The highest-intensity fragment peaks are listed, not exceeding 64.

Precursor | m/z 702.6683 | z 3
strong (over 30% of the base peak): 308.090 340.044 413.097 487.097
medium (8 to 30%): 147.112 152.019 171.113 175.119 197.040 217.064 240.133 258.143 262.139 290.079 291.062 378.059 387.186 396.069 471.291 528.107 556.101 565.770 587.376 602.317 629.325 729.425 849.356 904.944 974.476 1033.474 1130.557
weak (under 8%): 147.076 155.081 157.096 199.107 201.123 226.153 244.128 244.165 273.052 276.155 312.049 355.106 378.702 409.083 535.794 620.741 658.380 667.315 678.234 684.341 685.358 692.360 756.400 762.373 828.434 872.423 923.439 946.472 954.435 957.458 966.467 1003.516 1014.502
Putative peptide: SSSTDQKDSRPPEKATEDK
Assignment confidence: high, 90%
Modified residues: none
Explained intensity: 13%
Bonds covered: 6 of 18
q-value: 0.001
Protein: Neurofilament heavy polypeptide (NEFH, A0A5F7ZGF5)
Location: 994-1012
Species: Macaca mulatta
Ion assignments: [(629.325, "y11++"), (147.112, "y1"), (849.356, "b8"), (262.139, "y2"), (1014.502, "y9"), (147.076, "a2"), (872.423, "y15++"), (957.458, "y17-H2O++"), (966.467, "y17++"), (244.128, "y2-H2O")]

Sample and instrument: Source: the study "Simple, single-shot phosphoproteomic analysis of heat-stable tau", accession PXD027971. Species listed for the study: Macaca mulatta and Rattus norvegicus. The proteins were cleaved with trypsin. What were the spectra measured on? Q Exactive.